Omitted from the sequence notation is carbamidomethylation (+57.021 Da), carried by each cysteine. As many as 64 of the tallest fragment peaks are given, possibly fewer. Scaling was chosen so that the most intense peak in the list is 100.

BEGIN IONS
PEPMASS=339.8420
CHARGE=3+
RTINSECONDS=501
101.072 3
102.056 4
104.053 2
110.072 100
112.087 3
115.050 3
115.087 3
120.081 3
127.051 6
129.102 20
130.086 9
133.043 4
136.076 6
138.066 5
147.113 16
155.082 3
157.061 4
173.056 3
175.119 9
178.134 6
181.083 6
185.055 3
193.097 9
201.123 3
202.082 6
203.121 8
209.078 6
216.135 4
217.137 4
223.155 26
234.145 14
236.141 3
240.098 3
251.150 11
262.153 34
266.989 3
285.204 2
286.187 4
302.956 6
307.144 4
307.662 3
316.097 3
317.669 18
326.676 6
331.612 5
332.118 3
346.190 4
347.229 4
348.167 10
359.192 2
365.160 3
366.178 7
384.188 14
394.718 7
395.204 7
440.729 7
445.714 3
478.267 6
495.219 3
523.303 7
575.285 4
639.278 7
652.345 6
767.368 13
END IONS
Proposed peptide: HLDSVQYR 55% or HLRSDFDK 5%
Peak identities for the leading candidate:
175.119 y1+ +R
652.345 y5+
326.676 y5++
767.368 y6+ +D
384.188 y6++
440.729 y7++ +L
251.150 b2+ +HL
366.178 b3+ +D
317.669 y5-H2O++
348.167 b3-H2O+
223.155 a2+
101.072 imm. Q
110.072 imm. H
112.087 imm. R-NH3
136.076 imm. Y

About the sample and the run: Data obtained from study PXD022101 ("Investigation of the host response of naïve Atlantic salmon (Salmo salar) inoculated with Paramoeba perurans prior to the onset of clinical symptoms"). The sample was obtained from Salmo salar. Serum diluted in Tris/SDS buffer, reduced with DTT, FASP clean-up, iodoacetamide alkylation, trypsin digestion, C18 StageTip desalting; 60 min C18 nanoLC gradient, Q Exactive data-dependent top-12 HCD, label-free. Proteins were subjected to digestion with trypsin. Which instrument and fragmentation? Q Exactive and HCD.